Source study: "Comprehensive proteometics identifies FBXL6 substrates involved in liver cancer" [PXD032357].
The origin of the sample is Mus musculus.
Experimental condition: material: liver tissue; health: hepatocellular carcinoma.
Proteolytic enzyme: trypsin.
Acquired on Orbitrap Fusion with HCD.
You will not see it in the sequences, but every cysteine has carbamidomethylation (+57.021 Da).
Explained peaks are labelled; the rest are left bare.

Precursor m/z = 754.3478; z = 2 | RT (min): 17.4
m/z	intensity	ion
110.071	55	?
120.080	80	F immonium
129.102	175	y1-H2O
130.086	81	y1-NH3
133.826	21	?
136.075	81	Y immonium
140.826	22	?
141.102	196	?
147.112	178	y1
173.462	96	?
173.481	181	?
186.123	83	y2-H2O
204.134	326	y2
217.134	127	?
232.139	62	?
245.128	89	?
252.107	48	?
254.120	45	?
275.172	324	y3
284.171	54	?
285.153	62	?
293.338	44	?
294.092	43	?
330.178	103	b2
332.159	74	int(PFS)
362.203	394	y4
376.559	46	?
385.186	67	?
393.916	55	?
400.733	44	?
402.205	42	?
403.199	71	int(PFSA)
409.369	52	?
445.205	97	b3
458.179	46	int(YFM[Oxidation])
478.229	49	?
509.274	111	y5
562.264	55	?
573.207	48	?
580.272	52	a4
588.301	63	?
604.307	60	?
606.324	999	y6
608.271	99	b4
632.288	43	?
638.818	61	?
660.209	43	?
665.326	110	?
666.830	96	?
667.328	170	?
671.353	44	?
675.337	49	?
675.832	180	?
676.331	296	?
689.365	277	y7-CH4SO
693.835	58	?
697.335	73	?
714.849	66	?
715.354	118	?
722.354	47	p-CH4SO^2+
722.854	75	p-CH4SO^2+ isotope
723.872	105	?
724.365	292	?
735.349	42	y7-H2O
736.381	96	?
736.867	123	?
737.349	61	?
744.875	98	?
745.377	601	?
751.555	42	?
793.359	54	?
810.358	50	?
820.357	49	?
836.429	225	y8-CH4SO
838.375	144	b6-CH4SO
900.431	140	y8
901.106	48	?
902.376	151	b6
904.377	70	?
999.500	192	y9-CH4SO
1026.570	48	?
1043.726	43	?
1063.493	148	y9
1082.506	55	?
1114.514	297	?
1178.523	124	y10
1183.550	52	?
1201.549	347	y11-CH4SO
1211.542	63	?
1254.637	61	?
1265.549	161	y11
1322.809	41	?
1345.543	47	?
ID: K[GG]SDYFM[Oxidation]PFSAGK 0.99
Modified residues: a diglycine remnant of ubiquitin on K1 and oxidation on M6; Elemental formula: C68H98N16O21S; Calculated monoisotopic mass: 1506.6813 Da; Precursor error: -0.2 ppm; Share of listed intensity explained: 50%; Bond coverage: 10 of 11; Source protein: Cytochrome P450, family 2, subfamily c, polypeptide 68 (Cyp2c68, K7N6C2); Position in protein: 421-432; Species: Mus musculus; Measured neutral mass: 1506.681 Da